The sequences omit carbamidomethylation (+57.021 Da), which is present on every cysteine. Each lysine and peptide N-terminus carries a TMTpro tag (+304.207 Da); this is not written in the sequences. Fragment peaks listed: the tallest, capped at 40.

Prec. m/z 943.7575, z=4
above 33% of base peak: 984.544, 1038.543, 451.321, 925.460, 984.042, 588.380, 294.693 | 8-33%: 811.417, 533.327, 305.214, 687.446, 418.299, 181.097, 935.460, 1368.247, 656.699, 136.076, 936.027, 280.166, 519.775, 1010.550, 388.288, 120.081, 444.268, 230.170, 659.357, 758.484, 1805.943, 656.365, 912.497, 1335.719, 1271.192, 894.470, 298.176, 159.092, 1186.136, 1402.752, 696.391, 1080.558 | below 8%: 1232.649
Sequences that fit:
1. LDYDNIPTVVFSHPPIGTVGLTEDEAVHK - high
Chemical formula: C159[13C]14H269N37[15N]4O52
Theoretical neutral mass: 3771.0016 Da
Bonds covered: 15 of 28
Organism: Mus musculus
Observed mass: 3771.001 Da
Residues the ladder does not order: P7-V9, V10-H13, P14-V19, G20-L21, T22-D24
Fragment annotation: 984.544 y6-H2O; 1038.543 b6; 451.321 y1; 925.460 b5; 984.042 y16²⁺; 588.380 y2; 294.693 y2²⁺; 811.417 b4; 533.327 b2; 305.214 whole tag; 687.446 y3; 418.299 b1; 656.699 y16³⁺ M+1; 136.076 immonium Y; 280.166 internal PTV-H2O; 1010.550 a6; 120.081 immonium F; 444.268 y5²⁺; 758.484 y4; 1805.943 b13; 656.365 y16³⁺; 1335.719 b9; 894.470 b13-H2O²⁺; 298.176 internal PTV; 1402.752 y10; 696.391 b3; 1232.649 y8

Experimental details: Material from Mus musculus was analysed. Sample details: extract: streptavidin-enriched biotinylated proteins; fraction: fraction 7. Digest: trypsin. Acquired with HCD fragmentation.